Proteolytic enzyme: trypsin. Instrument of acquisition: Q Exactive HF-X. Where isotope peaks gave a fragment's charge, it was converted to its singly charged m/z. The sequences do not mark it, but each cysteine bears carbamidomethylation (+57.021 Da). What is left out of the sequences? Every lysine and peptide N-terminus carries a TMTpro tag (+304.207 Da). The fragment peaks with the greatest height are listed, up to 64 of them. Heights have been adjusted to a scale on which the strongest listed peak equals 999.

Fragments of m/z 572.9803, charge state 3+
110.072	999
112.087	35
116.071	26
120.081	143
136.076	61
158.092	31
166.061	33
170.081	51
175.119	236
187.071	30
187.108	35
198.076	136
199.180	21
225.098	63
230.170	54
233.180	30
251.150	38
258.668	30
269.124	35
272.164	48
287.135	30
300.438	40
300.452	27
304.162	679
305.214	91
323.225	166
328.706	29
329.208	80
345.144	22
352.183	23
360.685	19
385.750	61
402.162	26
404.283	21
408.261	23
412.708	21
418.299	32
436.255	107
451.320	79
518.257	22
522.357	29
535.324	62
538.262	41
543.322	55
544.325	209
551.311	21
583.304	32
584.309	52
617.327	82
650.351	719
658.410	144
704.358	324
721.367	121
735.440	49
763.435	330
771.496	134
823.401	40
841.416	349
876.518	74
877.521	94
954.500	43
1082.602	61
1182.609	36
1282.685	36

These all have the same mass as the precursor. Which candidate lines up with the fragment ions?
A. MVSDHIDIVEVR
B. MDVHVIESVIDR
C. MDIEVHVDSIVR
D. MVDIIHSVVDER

MVDIIHSVVDER, choice D.

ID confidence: near certain
Matched peaks: imm H = 110.072; imm R-NH3 = 112.087; y1-NH3 = 158.092; y1 = 175.119; int(SV) = 187.108; int(HS) = 225.098; int(IH) = 251.150; y2-NH3 = 287.135; y2 = 304.162; intact tag = 305.214; y3-NH3 = 402.162; a1 = 408.261; b1 = 436.255; y4 = 518.257; b2 = 535.324; y5 = 617.327; b3 = 650.351; y6 = 704.358; a4 = 735.440; b4 = 763.435; y7-H2O = 823.401; y7 = 841.416; b5 = 876.518; y8 = 954.500; b7-H2O = 1082.602; y10 = 1182.609